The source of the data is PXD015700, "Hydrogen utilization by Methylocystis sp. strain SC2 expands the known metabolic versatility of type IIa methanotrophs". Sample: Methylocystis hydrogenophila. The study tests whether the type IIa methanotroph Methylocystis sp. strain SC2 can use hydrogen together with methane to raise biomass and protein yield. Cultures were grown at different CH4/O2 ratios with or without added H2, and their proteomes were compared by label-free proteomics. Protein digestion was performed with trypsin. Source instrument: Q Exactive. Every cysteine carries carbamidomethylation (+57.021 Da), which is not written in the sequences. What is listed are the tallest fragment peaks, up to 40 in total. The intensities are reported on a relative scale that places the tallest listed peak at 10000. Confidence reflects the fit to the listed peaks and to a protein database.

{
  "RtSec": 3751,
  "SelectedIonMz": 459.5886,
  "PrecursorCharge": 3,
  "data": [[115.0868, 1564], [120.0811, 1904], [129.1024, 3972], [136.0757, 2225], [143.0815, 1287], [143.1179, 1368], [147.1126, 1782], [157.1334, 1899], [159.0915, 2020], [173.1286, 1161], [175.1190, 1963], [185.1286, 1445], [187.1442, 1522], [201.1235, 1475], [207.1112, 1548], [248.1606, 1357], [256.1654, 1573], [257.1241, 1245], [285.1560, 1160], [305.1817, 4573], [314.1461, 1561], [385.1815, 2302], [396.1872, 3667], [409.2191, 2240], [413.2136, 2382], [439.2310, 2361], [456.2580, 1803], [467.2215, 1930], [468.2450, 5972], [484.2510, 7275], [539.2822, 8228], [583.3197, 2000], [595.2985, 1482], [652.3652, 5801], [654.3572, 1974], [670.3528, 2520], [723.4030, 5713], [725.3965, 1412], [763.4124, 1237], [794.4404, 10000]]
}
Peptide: VGGAQAVAALAYGTK
Estimated probability: 99%
Chemical formula: C61H101N17O19
Bond coverage: 11 of 14
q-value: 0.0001
Observed mass: 1375.744 Da
Order not shown by the fragments: V1-A4
Peak annotations:
y1	147.1126
y2	248.1606
y3	305.1817
y4	468.2450
y5	539.2822
y6	652.3652
y7	723.4030
y8	794.4404
b4	285.1560
b5	413.2136
b6	484.2510
b7	583.3197
b8	654.3572
b9	725.3965
b5-NH3	396.1872
b6-NH3	467.2215
a2	129.1024
a6	456.2580
AA-CO internal	115.0868
AA internal	143.0815
AL-CO internal	157.1334
AL internal	185.1286
AAL internal	256.1654
GAQ internal	257.1241
GGAQ internal	314.1461
Imm-Y	136.0757